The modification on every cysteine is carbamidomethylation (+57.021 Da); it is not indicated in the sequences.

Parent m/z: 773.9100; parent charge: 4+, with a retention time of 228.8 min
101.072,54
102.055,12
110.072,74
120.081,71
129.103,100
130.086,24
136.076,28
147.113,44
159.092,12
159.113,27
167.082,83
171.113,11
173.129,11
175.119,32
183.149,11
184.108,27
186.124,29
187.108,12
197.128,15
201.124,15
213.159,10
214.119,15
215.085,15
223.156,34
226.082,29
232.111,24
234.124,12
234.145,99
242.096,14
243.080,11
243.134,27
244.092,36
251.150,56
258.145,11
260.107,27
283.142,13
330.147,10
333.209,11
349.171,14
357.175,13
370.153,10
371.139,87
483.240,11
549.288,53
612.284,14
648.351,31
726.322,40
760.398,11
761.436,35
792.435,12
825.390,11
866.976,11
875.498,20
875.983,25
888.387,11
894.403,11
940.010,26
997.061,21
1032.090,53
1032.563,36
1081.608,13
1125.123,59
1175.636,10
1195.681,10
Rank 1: QMQLENVSVALEFLDRESIKLVSIDSK isolated at M+1
Confidence in the match: 0.70
Alternative assignments: QMQLEN[Deamidated]VSVALEFLDRESIKLVSIDSK (prob. 0.15)
Precursor neutral mass: 3091.611 Da (M+1 peak)
Identified fragments for the first candidate: 101.072 (a1); 102.055 (imm(E)); 120.081 (imm(F)); 129.103 (y1-H2O); 130.086 (y1-NH3); 147.113 (y1); 159.113 (VS-CO internal); 171.113 (VA internal); 173.129 (SI-CO internal); 186.124 (NV-CO internal); 187.108 (VS internal); 201.124 (SI internal); 213.159 (LV internal); 214.119 (NV internal); 226.082 (EN-H2O internal); 232.111 (a2); 234.145 (y2); 242.096 (b2-H2O); 243.080 (b2-NH3); 243.134 (LE internal); 244.092 (EN internal); 258.145 (SVA internal); 260.107 (b2); 349.171 (y3); 357.175 (LEN internal); 370.153 (b3-H2O); 371.139 (b3-NH3); 483.240 (b4-H2O); 549.288 (y5); 612.284 (b5-H2O); 648.351 (y6); 726.322 (b6-H2O); 761.436 (y7); 825.390 (b7-H2O); 866.976 (y15-NH3²⁺); 875.498 (y15²⁺); 940.010 (y16²⁺); 1081.608 (y19²⁺); 1125.123 (y20²⁺)

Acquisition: The origin of the sample is Homo sapiens. Recorded for this sample: material: primary fibroblasts; treatment: untreated control; extract: nuclear protein fraction; method: LC-MS/MS Q Exactive, data-dependent, label-free. Protease: trypsin. MS/MS fragmentation: HCD.